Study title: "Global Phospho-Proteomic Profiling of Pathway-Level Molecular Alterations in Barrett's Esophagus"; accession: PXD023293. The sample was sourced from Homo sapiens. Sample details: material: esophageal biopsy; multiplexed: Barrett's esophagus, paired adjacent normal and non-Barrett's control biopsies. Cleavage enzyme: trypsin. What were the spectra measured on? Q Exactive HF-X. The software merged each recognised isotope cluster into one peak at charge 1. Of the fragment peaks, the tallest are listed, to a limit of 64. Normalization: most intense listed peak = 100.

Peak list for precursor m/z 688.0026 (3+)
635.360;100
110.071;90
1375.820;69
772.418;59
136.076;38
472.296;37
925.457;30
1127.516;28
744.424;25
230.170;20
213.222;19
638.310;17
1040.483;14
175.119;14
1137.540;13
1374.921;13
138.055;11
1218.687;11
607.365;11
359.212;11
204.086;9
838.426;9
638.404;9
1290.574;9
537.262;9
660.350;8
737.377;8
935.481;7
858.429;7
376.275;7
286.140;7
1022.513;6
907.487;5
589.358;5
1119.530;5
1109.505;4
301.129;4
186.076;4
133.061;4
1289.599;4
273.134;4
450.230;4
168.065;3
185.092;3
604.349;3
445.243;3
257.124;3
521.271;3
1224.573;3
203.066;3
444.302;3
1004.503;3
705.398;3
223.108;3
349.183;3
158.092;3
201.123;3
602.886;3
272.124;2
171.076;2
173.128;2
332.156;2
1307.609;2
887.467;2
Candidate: [TMT6plex]-ELYHYSDSTVTSTSSR [confident, 99%]
Modified residues: a TMT 6/10/11-plex tag on the N-terminus
Chemical formula: C85[13C]4H137N22[15N]O33
Mass error: +0.3 ppm
Share of listed intensity explained: 73%
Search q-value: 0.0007
From protein: Nidogen-2 (NID2, Q14112)
Organism: Homo sapiens
Stretches of unproven order: none
Peaks accounted for: Imm-H at 110.07, Imm-Y at 136.08, y1-17 at 158.09, int. TV-28 at 173.13, y1 at 175.12, int. TV at 201.12, int. SD at 203.07, cleaved tag at 230.17, int. YH-28 at 273.13, int. YH at 301.13, y3-17 at 332.16, y3 at 349.18, b1 at 359.21, a2 at 444.30, y4 at 450.23, b2 at 472.30, y5 at 537.26, a3 at 607.37, b3 at 635.36, y6 at 638.31, y7 at 737.38, a4 at 744.42, b4 at 772.42, y8 at 838.43, a5 at 907.49, y9 at 925.46, b5 at 935.48, b6-18 at 1004.50, b6 at 1022.51, y10 at 1040.48, y11-18 at 1109.51, b7-18 at 1119.53, y11 at 1127.52, b7 at 1137.54, b8 at 1224.57, y12 at 1290.57, b9-18 at 1307.61